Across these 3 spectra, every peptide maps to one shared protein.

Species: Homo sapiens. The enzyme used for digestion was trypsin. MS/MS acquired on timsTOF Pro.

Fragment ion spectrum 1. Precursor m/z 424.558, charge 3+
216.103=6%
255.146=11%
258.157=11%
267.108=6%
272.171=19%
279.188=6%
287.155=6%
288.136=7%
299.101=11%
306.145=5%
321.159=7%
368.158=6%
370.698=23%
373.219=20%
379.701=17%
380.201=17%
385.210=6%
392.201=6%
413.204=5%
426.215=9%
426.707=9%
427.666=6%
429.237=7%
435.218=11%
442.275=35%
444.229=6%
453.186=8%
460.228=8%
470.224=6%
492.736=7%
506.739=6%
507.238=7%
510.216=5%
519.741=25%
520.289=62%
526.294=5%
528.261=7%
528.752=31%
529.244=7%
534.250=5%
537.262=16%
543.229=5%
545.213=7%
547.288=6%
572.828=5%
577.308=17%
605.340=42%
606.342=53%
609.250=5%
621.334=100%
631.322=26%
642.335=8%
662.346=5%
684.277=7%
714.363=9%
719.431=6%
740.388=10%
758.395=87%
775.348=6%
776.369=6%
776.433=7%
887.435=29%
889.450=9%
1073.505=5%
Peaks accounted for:
272.171,y_2 +PR
373.219,y_3 +T
520.289,y_4 +F
621.334,y_5 +T
758.395,y_6 +H
379.701,y_6++
887.435,y_7 +E
1073.505,y_8 +W
537.262,y_8++
255.146,y_2-NH3
740.388,y_6-H2O
370.698,y_6-H2O++
435.218,y_7-H2O++
528.261,y_8-H2O++
528.752,y_8-NH3++
267.108,int EH
368.158,int EHT
453.186,int WEH
Plausible peptides:
* VVWEHTFTPR [0.99]

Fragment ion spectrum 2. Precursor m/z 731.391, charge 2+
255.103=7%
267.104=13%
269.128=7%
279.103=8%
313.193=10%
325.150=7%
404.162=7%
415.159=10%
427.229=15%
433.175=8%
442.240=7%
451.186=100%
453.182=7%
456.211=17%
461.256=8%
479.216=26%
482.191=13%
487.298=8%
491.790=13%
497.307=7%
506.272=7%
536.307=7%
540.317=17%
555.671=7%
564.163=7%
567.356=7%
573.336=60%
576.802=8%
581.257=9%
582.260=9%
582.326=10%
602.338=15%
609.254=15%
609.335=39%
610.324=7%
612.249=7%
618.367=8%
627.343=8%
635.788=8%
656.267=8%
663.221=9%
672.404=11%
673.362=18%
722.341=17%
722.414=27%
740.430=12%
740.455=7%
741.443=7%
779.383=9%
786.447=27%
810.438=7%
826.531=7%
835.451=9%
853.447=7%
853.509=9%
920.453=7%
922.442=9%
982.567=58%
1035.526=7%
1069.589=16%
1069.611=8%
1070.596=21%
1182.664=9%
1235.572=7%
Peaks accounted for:
267.104,y_2 +TM(ox)
451.186,y_4 +PS
609.254,y_6 +SA
722.341,y_7 +I
922.442,y_9 +SL
1035.526,y_10 +L
427.229,b_4
540.317,b_5 +L
627.343,b_6 +S
740.430,b_7 +L
853.509,b_8 +I
433.175,y_4-H2O
609.335,b_6-H2O
610.324,b_6-NH3
722.414,b_7-H2O
Plausible peptides:
* NAQLLSLISAPSTM(ox) [0.98]

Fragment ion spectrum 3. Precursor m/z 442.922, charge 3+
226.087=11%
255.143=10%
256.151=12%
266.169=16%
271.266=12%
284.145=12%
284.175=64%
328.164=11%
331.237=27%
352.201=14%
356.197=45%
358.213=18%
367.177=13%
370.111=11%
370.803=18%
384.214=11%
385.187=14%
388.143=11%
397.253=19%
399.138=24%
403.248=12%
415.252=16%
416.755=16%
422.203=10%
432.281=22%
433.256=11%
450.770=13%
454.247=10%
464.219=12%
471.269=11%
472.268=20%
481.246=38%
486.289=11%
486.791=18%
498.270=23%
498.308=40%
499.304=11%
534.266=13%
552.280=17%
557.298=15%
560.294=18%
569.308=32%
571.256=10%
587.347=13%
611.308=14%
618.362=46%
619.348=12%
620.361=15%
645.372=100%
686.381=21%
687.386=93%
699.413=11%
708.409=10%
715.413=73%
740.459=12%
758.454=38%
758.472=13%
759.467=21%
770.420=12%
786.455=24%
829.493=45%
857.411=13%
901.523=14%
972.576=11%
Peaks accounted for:
284.175,y_2 +HK
397.253,y_3 +I
498.308,y_4 +T
645.372,y_5 +F
758.454,y_6 +L
829.493,y_7 +A
415.252,y_7++
450.770,y_8++ +A
486.289,y_9++ +A
356.197,b_3 +NQI
498.270,b_5 +AA
569.308,b_6 +A
740.459,y_6-H2O
481.246,b_5-NH3
552.280,b_6-NH3
352.201,int TIH
Plausible peptides:
* NQIAAALFTIHK [0.99]

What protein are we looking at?
Nck-associated protein 1 (NCKAP1, Q9Y2A7).

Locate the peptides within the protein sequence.
NAQLLSLISAPSTM (226-239), VVWEHTFTPR (696-705), NQIAAALFTIHK (1037-1048).

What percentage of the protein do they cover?
The covered part amounts to 36 of 1128 residues (3%).